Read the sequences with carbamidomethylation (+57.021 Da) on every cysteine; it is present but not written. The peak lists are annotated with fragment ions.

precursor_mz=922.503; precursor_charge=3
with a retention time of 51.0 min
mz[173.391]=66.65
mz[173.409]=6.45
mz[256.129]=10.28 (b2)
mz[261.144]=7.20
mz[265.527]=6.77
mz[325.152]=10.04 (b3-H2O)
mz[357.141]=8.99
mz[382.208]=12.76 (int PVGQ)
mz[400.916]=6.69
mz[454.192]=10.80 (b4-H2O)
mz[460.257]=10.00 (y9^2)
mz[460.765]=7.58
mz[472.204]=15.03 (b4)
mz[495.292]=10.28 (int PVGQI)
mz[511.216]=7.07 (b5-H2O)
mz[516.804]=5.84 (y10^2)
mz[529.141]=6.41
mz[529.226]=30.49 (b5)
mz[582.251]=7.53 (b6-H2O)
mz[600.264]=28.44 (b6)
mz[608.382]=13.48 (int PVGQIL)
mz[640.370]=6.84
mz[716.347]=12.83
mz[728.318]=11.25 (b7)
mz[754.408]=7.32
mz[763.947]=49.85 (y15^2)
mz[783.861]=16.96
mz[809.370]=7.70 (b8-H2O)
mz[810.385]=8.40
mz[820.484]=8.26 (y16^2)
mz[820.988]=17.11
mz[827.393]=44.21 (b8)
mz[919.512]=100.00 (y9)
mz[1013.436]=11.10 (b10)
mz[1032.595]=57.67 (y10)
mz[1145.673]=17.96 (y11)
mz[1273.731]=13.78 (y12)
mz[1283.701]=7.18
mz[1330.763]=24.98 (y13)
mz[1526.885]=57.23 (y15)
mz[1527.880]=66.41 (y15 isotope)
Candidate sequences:
  (+27.99)-INSEGAQVGELLPVGQILPTSTSVSLK [probable]
Modified residues: formylation on the N-terminus
Matched intensity: 77%
Cleavages seen: 14 of 26
From protein: Leucine-specific-binding protein (livK, A0A0D8FQH3)
Species: Ferrimicrobium acidiphilum
Neutral mass: 2764.487 Da
Order not shown by the fragments: I1-N2, S3-E4, G9-E10, P13-V14, P19-K27

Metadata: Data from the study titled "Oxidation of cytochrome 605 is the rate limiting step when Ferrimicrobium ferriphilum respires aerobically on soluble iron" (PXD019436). Derived from Ferrimicrobium acidiphilum DSM 19497. Experimental condition: run type: fraction series; strain: DSM 19497; material: cells; fraction: basic reverse phase fraction 02. The proteins were cleaved with trypsin. The peptide ions were fragmented by HCD; the mass spectrometer was Orbitrap Fusion.